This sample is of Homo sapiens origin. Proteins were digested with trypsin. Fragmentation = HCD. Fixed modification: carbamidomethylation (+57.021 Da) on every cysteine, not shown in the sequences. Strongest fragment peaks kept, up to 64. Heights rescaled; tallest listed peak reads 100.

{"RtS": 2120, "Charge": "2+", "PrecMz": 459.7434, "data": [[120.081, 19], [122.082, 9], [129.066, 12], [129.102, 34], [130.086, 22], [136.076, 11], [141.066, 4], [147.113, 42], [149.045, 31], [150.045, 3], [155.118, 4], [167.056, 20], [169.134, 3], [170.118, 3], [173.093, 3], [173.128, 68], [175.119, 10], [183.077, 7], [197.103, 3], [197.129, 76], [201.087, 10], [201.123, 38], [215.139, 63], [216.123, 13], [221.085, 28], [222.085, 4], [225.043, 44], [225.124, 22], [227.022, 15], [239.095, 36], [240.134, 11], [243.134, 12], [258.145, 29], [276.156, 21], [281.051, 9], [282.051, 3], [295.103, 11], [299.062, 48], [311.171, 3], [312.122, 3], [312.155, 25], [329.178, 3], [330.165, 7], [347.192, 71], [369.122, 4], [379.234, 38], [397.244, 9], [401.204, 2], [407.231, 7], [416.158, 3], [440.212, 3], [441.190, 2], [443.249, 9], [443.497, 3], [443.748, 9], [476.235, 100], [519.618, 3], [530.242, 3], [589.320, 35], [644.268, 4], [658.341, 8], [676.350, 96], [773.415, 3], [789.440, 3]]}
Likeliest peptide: ELSLEAEK - 99%
Modifications: none
Species: Homo sapiens
Residues whose order the peaks leave open: none
Peak annotations: 129.102 (y1-18), 130.086 (y1-17), 147.113 (y1), 173.093 (int(EA-28)), 173.128 (int(LS-28)), 183.077 (int(EA-18)), 201.087 (int(EA)), 201.123 (int(LS)), 215.139 (a2), 225.124 (b2-18), 243.134 (b2), 258.145 (y2-18), 276.156 (y2), 312.155 (b3-18), 329.178 (y3-18), 330.165 (b3), 347.192 (y3), 401.204 (int(SLEA)), 443.249 (b4), 476.235 (y4), 589.320 (y5), 658.341 (y6-18), 676.350 (y6), 789.440 (y7)